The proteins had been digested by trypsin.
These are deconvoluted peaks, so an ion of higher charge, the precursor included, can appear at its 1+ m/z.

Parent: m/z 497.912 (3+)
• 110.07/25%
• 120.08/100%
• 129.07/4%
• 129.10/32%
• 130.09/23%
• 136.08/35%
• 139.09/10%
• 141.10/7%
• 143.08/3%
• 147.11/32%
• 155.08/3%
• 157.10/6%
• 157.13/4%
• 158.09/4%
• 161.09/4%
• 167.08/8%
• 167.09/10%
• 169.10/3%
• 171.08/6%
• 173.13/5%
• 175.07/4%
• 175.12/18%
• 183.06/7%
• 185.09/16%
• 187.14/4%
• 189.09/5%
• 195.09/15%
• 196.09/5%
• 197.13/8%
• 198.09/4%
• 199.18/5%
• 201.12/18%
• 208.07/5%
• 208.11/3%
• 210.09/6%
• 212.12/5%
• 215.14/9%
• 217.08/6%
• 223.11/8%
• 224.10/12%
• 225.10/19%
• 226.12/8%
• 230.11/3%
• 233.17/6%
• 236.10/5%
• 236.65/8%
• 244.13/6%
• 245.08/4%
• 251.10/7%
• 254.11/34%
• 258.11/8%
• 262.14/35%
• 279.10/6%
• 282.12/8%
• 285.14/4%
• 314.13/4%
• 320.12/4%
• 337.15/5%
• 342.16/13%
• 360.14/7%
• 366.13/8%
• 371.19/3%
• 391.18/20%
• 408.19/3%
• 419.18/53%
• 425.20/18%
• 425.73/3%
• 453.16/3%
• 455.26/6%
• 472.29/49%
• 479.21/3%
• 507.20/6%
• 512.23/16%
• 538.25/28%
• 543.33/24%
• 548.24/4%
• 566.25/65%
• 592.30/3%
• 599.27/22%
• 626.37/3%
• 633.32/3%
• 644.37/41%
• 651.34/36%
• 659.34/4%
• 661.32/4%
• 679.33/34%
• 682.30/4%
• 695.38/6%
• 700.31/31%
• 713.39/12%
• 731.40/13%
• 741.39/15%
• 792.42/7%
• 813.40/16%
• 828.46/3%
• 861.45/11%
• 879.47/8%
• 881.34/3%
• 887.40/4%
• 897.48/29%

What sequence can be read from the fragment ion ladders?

Neutral precursor mass: 1490.714 Da, from m/z 497.912 at charge 3+.

Here is the y series, read from the C-terminus and starting from water plus a proton (19.018):
y1 147.11: +128.09 = K
y2 262.14: +115.03 = D
y3 425.20: +163.06 = Y
y4 512.23: +87.03 = S
y5 599.27: +87.04 = S
y6 700.31: +101.04 = T
y7 813.40: +113.09 = L/I
Intact peptide (MH+) less the final y ion: 678.32 = unidentified residues

b series, read from the N-terminus, starting from a proton (1.007):
b2 225.10: +224.09 = possibly H + S
b3 282.12: +57.02 = G
b4 419.18: +137.06 = H
b5 566.25: +147.07 = F
b6 679.33: +113.08 = L/I
b7 792.42: +113.09 = L/I

So far the sequence reads [224.09]GHFLLTSSYDK, with masses in place of the unread parts. L is written for L/I.

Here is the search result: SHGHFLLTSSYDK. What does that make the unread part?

224.09: SH, 224.091 by calculation
Its calculated mass is 1490.715 Da, and the precursor gives 1490.714.

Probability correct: 99%
Annotated peaks: 110.07 [Imm-H] | 120.08 [Imm-F] | 129.10 [y1-H2O] | 130.09 [y1-NH3] | 136.08 [Imm-Y] | 147.11 [y1] | 161.09 [int TS-CO] | 167.09 [int HG-CO] | 171.08 [int TS-H2O] | 175.07 [int SS] | 187.14 [int LT-CO] | 189.09 [int TS] | 195.09 [int HG] | 197.13 [int LT-H2O] | 210.09 [b4++] | 215.14 [int LT] | 223.11 [int SY-CO] | 225.10 [b2] | 244.13 [y2-H2O] | 251.10 [int SY] | 262.14 [y2] | 279.10 [int YD] | 282.12 [b3] | 285.14 [int HF] | 342.16 [int GHF] | 366.13 [int SYD] | 391.18 [a4] | 419.18 [b4] | 425.20 [y3] | 453.16 [int SSYD] | 512.23 [y4] | 538.25 [a5] | 548.24 [b5-H2O] | 566.25 [b5] | 599.27 [y5] | 651.34 [a6] | 661.32 [b6-H2O] | 679.33 [b6] | 682.30 [y6-H2O] | 700.31 [y6] | 792.42 [b7] | 813.40 [y7]